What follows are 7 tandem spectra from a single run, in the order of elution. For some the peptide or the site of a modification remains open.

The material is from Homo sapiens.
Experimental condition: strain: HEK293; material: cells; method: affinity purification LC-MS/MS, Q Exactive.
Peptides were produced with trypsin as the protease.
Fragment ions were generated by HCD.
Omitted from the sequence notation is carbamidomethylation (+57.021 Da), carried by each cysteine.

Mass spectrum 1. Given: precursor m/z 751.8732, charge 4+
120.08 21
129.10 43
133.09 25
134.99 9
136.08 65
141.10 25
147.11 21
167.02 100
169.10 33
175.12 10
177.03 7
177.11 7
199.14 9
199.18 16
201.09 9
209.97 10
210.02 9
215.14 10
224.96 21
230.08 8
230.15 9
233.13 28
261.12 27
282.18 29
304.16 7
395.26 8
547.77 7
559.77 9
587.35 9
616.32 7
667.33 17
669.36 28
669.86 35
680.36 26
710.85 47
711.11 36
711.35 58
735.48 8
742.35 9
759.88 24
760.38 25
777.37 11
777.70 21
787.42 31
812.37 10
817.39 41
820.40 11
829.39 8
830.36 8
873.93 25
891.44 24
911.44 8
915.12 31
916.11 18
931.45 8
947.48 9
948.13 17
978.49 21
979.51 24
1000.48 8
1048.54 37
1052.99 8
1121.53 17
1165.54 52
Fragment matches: 136.08 is immonium Y, 175.12 is y1, 233.13 is a2, 261.12 is b2, 282.18 is int(PAL), 304.16 is y2, 559.77 is y9++, 616.32 is y10++, 710.85 is y24++++, 711.11 is y24++++ iso1, 711.35 is y24++++ iso2, 759.88 is y12++, 760.38 is y12++ iso1, 777.37 is y19+++, 777.70 is y19+++ iso1, 817.39 is y13++, 873.93 is y14++, 891.44 is y22+++, 915.12 is y23+++, 931.45 is y15++, 947.48 is y24+++, 1165.54 is y19++
Hits:
* YPALTKPENQDIDWTLLEGETREER picked at isotope +1 [strong, 90%]
PTMs: none | Calculated monoisotopic mass: 3002.4621 Da | Explained intensity: 44% | Stretches of unproven order: L4-K6, P7-Q10, W14-T15, L17-E23

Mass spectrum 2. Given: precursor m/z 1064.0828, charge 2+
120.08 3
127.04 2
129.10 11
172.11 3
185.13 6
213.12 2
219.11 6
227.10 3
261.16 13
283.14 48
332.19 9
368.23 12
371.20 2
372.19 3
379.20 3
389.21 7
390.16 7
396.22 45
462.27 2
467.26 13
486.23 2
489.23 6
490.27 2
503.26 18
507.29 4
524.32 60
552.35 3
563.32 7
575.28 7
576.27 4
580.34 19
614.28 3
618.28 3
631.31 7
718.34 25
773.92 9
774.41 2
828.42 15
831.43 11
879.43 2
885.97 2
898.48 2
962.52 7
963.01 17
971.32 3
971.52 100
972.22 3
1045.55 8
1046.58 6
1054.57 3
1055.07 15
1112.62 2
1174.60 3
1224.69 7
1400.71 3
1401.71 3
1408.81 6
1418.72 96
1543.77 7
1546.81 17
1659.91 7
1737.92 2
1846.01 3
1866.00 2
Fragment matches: 120.08 is immonium F, 129.10 is y1-H2O, 185.13 is b2, 261.16 is y3, 283.14 is int(PGQ), 371.20 is y4-H2O, 372.19 is y4-NH3, 389.21 is y4, 396.22 is int(LPGQ), 467.26 is b5, 486.23 is y5-NH3, 503.26 is y5, 524.32 is int(PGQLK), 552.35 is a6, 563.32 is b6-NH3, 580.34 is b6, 614.28 is y6-NH3, 631.31 is y6, 718.34 is y7, 773.92 is y14++, 831.43 is y8, 885.97 is y16-NH3++, 962.52 is y18-H2O++, 963.01 is y18-NH3++, 971.52 is y18++, 1045.55 is y10, 1054.57 is parent-H2O++, 1055.07 is parent-NH3++, 1174.60 is y11, 1400.71 is y13-H2O, 1401.71 is y13-NH3, 1408.81 is b13, 1418.72 is y13, 1546.81 is y14, 1659.91 is y15, 1866.00 is b17
Hits:
* ALPGQLKPFETLLSQNQGGK picked at isotope +1 [strong, 90%]
PTMs: none | Calculated monoisotopic mass: 2125.1532 Da | Explained intensity: 82% | Stretches of unproven order: A1-L2, P3-Q5, P8-F9, T11-L12, G18-K20

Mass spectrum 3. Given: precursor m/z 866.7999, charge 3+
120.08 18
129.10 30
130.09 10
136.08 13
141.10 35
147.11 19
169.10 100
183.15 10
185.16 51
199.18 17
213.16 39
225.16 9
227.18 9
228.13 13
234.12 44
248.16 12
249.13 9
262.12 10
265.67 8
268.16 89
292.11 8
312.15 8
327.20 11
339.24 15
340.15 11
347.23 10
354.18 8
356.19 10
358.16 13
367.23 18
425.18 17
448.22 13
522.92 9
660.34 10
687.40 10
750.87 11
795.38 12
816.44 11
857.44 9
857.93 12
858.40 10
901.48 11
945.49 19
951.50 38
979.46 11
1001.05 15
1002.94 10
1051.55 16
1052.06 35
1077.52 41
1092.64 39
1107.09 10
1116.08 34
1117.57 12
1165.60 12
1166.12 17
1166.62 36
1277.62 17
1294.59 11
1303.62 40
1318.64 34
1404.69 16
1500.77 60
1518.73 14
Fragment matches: 129.10 is y1-H2O, 130.09 is y1-NH3, 141.10 is a2, 147.11 is y1, 169.10 is b2, 248.16 is y2, 268.16 is b3, 339.24 is a4, 347.23 is y3, 354.18 is int(PQQ), 367.23 is b4, 951.50 is y17++, 1001.05 is y18++, 1051.55 is y19++, 1052.06 is y19++ iso1, 1107.09 is y20-H2O++, 1116.08 is y20++, 1117.57 is b21-NH3++, 1165.60 is y21++, 1166.62 is b22-H2O++, 1500.77 is y13
Hits:
* PAVVETVTTAKPQQIQALMDEVTK picked at isotope +1 [strong, 90%]
PTMs: none | Calculated monoisotopic mass: 2596.3782 Da | Explained intensity: 46% | Stretches of unproven order: P1-A2, T8-K11, P12-E21

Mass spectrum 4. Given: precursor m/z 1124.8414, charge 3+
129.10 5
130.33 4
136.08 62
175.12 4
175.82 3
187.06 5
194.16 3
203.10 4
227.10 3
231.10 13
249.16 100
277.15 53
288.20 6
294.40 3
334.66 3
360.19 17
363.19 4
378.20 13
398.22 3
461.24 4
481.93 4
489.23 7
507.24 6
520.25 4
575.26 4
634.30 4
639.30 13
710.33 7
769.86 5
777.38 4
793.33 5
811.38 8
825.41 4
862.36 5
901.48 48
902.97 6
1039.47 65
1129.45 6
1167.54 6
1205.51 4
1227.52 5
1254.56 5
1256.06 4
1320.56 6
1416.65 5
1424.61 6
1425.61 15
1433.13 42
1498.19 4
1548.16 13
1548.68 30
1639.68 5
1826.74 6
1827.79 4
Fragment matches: 129.10 is y1-H2O, 136.08 is immonium Y, 203.10 is int(TE-CO), 227.10 is int(EP), 231.10 is int(TE), 249.16 is a2, 277.15 is b2, 360.19 is b3-H2O, 363.19 is y3, 378.20 is b3, 489.23 is b4-H2O, 507.24 is b4, 520.25 is y9++, 575.26 is y10-H2O++, 639.30 is y5, 710.33 is y6, 811.38 is y7, 1039.47 is y9, 1167.54 is y10, 1254.56 is y21++, 1424.61 is y24-NH3++, 1433.13 is y24++, 1548.68 is b26++
Hits:
* YITEPEMVFEEHEVNEDIQPMTAFESEK picked at isotope +1 [strong, 90%]
PTMs: none | Calculated monoisotopic mass: 3370.4897 Da | Explained intensity: 70% | Stretches of unproven order: Y1-I2, P5-M7, V8-I18, P20-M21, F24-E25, E27-K28

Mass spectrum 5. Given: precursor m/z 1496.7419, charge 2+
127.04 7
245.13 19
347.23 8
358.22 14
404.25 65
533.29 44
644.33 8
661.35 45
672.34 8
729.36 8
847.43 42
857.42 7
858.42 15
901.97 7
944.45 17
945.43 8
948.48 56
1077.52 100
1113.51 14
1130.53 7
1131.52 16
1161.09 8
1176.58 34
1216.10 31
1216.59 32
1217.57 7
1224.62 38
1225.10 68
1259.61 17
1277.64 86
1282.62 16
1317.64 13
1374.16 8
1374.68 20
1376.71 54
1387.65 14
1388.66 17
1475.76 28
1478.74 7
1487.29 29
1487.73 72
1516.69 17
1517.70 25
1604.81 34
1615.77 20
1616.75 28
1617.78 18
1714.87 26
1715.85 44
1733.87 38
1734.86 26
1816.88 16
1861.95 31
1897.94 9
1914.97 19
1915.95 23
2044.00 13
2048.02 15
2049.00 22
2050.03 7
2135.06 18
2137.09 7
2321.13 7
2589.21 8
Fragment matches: 245.13 is b2, 347.23 is y3, 358.22 is b3, 404.25 is y4, 533.29 is y5, 644.33 is y6-NH3, 661.35 is y6, 672.34 is b6, 729.36 is b7, 847.43 is y7, 858.42 is b8, 945.43 is b9, 948.48 is y8, 1077.52 is y9, 1113.51 is b10-H2O, 1131.52 is b10, 1161.09 is y20++, 1176.58 is y10, 1216.10 is y21-H2O++, 1216.59 is y21-NH3++, 1225.10 is y21++, 1259.61 is b11, 1277.64 is y11, 1282.62 is y22++, 1374.68 is y24++, 1376.71 is y12, 1388.66 is b12, 1475.76 is y13, 1487.73 is parent-H2O++, 1517.70 is b13, 1604.81 is y14, 1616.75 is b14, 1715.85 is b15, 1733.87 is y15, 1816.88 is b16, 1861.95 is y16, 1897.94 is b17-H2O, 1915.95 is b17, 2048.02 is y17, 2135.06 is y18, 2321.13 is y20, 2589.21 is b22
Hits:
* MLLADQGQ(deam)SWKEEVVTVETWQEGSLK [moderate, 80%]
* MLLADQGQSWKEEVVTVETWQEGSLK picked at isotope +1 [very weak, 10%]
Either deamidation, or the instrument picked a heavier isotope.

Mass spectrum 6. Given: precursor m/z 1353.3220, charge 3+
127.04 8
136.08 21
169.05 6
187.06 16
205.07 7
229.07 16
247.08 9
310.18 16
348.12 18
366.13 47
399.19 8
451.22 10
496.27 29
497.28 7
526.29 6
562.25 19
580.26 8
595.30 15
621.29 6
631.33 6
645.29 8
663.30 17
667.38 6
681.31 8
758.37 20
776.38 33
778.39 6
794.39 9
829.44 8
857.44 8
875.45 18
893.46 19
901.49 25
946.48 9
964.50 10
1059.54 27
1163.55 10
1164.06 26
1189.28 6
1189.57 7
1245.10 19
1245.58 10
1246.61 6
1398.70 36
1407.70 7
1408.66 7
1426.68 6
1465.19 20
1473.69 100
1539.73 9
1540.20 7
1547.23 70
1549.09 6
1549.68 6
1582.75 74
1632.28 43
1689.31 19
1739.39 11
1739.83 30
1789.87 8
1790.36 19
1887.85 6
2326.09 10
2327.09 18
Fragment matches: 136.08 is immonium Y, 310.18 is y2, 348.12 is b3-H2O, 366.13 is b3, 496.27 is y4, 562.25 is b5-H2O, 580.26 is b5, 663.30 is b6-H2O, 681.31 is b6, 776.38 is b7-H2O, 794.39 is b7, 829.44 is y7, 875.45 is b8-H2O, 893.46 is b8, 946.48 is b9-H2O, 964.50 is b9, 1059.54 is y9, 1163.55 is y20++, 1164.06 is y20++ iso1, 1245.10 is y21++, 1398.70 is y12, 1426.68 is b26-NH3++, 1465.19 is y26-NH3++, 1473.69 is y26++, 1547.23 is y27++, 1582.75 is y28++, 1632.28 is y29++, 1789.87 is y32++, 2326.09 is y20, 2327.09 is y20 iso1
Hits:
* YSDLTTLVAFPSSSVYPTKDEENNPLETEYGLSVYK picked at isotope +1 [strong, 90%]
PTMs: none | Calculated monoisotopic mass: 4055.9416 Da | Explained intensity: 68% | Stretches of unproven order: Y1-D3, P11-V15, P17-N24, P25-E27, T28-E29, Y30-L32, S33-V34, Y35-K36

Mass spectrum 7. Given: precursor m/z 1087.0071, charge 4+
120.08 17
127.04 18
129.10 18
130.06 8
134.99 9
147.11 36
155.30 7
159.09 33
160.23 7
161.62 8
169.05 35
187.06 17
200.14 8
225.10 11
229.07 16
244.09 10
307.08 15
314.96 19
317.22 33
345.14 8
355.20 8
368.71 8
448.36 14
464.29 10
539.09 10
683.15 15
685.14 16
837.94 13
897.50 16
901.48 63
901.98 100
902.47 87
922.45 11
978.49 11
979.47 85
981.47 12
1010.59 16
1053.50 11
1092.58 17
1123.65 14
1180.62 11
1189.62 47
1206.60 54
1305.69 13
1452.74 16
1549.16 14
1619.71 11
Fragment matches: 120.08 is immonium F, 129.10 is y1-H2O, 147.11 is y1, 159.09 is immonium W, 317.22 is y3, 345.14 is int(DTQ), 355.20 is b4-H2O, 464.29 is y4, 897.50 is b9, 922.45 is y8, 979.47 is y9, 1010.59 is b10, 1092.58 is y10, 1123.65 is b11, 1206.60 is y11, 1305.69 is y12, 1452.74 is y13
Hits:
* TASIKPEVALLDTQDMENMSDDDGWEFVNLGDQQSFGIK picked at isotope +1 [strong, 90%]
PTMs: none | Calculated monoisotopic mass: 4342.9886 Da | Explained intensity: 39% | Stretches of unproven order: T1-A9, D12-E26, D32-S35, G37-I38